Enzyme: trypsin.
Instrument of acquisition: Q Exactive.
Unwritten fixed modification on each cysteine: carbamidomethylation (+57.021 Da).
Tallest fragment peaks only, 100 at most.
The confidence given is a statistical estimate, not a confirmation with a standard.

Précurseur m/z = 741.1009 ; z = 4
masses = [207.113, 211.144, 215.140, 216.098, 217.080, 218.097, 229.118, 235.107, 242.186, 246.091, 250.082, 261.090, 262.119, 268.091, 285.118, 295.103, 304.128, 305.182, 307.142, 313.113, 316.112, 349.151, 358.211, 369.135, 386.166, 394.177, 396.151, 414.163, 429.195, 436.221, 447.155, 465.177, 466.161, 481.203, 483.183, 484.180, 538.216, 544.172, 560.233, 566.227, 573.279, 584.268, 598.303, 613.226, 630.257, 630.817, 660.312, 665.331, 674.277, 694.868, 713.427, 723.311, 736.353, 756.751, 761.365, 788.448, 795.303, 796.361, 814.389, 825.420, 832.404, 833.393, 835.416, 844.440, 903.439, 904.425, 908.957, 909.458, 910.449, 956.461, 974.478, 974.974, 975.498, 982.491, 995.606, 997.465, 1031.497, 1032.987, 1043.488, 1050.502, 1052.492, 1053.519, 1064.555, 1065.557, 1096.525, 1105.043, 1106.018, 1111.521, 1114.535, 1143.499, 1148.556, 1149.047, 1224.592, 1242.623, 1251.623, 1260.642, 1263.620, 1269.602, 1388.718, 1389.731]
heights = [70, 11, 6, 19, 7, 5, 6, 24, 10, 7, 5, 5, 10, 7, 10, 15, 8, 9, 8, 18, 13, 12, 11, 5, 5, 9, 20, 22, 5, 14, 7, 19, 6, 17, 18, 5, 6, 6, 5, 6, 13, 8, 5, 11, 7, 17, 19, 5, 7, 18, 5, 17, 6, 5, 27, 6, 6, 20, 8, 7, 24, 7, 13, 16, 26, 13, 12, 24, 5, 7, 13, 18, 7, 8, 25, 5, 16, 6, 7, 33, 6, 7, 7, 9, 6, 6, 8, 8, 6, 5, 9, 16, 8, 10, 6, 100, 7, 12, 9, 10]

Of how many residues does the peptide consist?
Number of residues: 27.

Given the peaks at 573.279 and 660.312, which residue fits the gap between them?
The gap equals 87.033 and corresponds to serine (S), which has a residue mass of 87.032.

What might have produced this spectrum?
ESNTSFSFNMEDALKPIFAATSHMSAK
Est. probability: 99%
Competing matches: none close

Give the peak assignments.
m/z 305.182: y3
m/z 436.221: y4
m/z 573.279: y5
m/z 660.312: y6
m/z 761.365: y7
m/z 832.404: y8
m/z 903.439: y9
m/z 1050.502: y10
m/z 1260.642: y12
m/z 630.817: y12(2+)
m/z 1388.718: y13
m/z 694.868: y13(2+)
m/z 844.440: y16(2+)
m/z 908.957: y17(2+)
m/z 974.478: y18(2+)
m/z 1031.497: y19(2+)
m/z 1105.043: y20(2+)
m/z 1148.556: y21(2+)
m/z 217.080: b2
m/z 956.461: b17(2+)
m/z 814.389: y8-18
m/z 1242.623: y12-18
m/z 1096.525: y20-17(2+)
m/z 313.113: b3-18
m/z 414.163: b4-18
m/z 316.112: int EDA
m/z 349.151: int SFN
m/z 358.211: int PIF
m/z 429.195: int EDAL
m/z 447.155: int MEDA
m/z 909.458: y17(2+)+i
m/z 974.974: y18(2+)+i
m/z 1149.047: y21(2+)+i
m/z 1389.731: y13+i

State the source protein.
Aspartyl aminopeptidase (M514_06075, A0A085NKB6), residues 158 to 184 (other genes whose proteins hold it: 1).

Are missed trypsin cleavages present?
Count: 0.

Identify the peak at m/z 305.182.
m/z 305.182, ion y3, the last 3 residues (SAK), charge 1+.